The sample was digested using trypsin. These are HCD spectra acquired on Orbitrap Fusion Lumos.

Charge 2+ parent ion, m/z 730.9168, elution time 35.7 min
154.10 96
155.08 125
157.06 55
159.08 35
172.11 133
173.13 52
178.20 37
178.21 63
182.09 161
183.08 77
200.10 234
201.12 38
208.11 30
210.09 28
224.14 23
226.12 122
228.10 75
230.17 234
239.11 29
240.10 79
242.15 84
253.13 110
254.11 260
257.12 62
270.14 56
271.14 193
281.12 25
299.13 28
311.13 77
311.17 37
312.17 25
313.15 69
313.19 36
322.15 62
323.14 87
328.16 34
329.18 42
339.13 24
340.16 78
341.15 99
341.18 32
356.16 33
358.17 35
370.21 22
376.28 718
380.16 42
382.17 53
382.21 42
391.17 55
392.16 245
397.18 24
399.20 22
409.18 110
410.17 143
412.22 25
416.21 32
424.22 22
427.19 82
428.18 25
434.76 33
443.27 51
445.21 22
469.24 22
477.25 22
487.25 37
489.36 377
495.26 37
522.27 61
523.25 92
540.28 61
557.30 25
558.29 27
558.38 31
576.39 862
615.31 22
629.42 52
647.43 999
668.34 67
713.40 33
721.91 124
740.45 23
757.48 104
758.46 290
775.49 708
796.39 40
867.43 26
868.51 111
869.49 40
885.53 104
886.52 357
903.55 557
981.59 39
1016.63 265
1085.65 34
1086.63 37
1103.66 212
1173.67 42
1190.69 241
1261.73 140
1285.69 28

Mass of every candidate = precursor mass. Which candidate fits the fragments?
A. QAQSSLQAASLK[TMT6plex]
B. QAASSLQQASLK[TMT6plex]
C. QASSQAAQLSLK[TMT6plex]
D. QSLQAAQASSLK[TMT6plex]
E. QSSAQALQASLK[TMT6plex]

The answer is B. The b and y ions that match come to 8 for A, 15 for B, 5 for C, 4 for D and 5 for E.

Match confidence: 99%
Fragment assignments: {"int AS": 159.08, "a2": 172.11, "int SL-CO": 173.13, "b2-H2O": 182.09, "b2-NH3": 183.08, "b2": 200.10, "int SL": 201.12, "cleaved tag": 230.17, "int LQ": 242.15, "b3-H2O": 253.13, "b3-NH3": 254.11, "int QQ": 257.12, "b3": 271.14, "int SLQ-H2O": 311.17, "int QQA": 328.16, "int SLQ": 329.18, "b4-H2O": 340.16, "b4-NH3": 341.15, "b4": 358.17, "int LQQ": 370.21, "y1": 376.28, "int SSLQ": 416.21, "b5-H2O": 427.19, "b5-NH3": 428.18, "y6-H2O 2+": 443.27, "b5": 445.21, "y2": 489.36, "b6-H2O": 540.28, "b6": 558.29, "y3-H2O": 558.38, "y3": 576.39, "y4-H2O": 629.42, "y4": 647.43, "b7-H2O": 668.34, "parent-H2O 2+": 721.91, "y5-H2O": 757.48, "y5-NH3": 758.46, "y5": 775.49, "b8-H2O": 796.39, "b9-H2O": 867.43, "y6-H2O": 885.53, "y6-NH3": 886.52, "y6": 903.55, "y7": 1016.63, "y8-H2O": 1085.65, "y8-NH3": 1086.63, "y8": 1103.66, "y9-NH3": 1173.67, "y9": 1190.69, "y10": 1261.73}